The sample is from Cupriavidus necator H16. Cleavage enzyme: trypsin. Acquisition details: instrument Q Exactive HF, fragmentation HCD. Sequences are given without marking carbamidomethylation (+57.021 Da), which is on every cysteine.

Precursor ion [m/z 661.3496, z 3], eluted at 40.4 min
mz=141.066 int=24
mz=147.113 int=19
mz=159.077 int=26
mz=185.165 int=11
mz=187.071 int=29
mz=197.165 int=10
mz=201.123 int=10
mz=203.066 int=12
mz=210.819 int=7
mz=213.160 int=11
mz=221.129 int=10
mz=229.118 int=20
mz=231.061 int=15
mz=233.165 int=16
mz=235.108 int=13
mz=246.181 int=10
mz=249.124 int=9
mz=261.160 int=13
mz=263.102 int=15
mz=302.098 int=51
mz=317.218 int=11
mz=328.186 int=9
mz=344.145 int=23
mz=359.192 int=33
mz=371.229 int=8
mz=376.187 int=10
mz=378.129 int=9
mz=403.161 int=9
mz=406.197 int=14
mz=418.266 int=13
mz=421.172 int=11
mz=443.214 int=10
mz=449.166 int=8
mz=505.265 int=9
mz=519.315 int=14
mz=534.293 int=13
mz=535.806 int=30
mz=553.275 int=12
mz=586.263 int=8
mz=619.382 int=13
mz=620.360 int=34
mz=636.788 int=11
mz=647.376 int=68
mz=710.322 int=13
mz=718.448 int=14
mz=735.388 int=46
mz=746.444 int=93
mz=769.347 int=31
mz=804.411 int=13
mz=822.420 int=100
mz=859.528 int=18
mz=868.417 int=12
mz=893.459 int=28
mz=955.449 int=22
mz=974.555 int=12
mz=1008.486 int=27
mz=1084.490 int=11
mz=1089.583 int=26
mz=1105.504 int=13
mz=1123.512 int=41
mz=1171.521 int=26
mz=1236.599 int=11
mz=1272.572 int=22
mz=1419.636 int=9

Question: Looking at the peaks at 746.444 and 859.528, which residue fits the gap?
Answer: The observed gap, 113.084, agrees with the residue mass of leucine or isoleucine (L/I), 113.084.

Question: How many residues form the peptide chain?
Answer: 18 residues in total.

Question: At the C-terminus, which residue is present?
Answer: Lysine [K].

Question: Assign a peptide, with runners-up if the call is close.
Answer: KIEYIVLDDASDTTTAVK
Assignment confidence: firm, 99%

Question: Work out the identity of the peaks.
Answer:
141.066: int(AS-H2O)
147.113: y1
159.077: int(AS)
185.165: int(IV-CO)
187.071: int(DA)
201.123: y4-NH3++
203.066: int(SD)
213.160: int(IV)
229.118: int(LD)
231.061: int(DD)
246.181: y2
302.098: int(DDA)
317.218: y3
328.186: int(VLD)
344.145: int(LDD)
359.192: y7-H2O++
371.229: b3
406.197: int(IEY)
418.266: y4
443.214: int(VLDD)
505.265: int(EYIV)
519.315: y5
534.293: b4
619.382: a5
620.360: y6
647.376: b5
718.448: a6
735.388: y7
746.444: b6
804.411: y8-H2O
822.420: y8
859.528: b7
893.459: y9
974.555: b8
1008.486: y10
1089.583: b9
1105.504: y11-H2O
1123.512: y11
1236.599: y12

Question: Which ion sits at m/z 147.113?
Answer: m/z 147.113, ion y1, the last residue (K), charge 1+.

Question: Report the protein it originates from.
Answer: ABC transporter substrate-binding protein (H16_A3655, Q0K5K9), residues 59 to 76.

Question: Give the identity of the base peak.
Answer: Assignment for m/z 822.420: y8, i.e. the last 8 residues (SDTTTAVK), charge 1+.